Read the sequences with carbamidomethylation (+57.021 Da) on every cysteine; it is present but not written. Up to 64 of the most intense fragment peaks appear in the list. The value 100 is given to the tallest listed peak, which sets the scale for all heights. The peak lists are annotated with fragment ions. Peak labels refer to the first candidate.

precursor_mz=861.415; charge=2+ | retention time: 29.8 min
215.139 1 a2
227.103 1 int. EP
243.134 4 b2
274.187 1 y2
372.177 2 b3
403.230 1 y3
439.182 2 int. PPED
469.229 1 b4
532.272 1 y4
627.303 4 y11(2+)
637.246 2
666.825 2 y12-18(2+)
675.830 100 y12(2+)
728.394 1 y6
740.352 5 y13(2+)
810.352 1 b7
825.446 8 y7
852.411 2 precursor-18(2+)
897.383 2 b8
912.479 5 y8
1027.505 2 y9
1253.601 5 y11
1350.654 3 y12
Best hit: LEEPPEDSPPVEEVR (0.99)
Elemental formula: C74H116N18O29 | Bonds covered: 10 of 14 | Order taken from the database: L1-E2, P5-E6, P10-V11, V14-R15

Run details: Sample conditions: run type: standard. Peptide fragmentation: HCD. These are synthetic peptides, not a digest.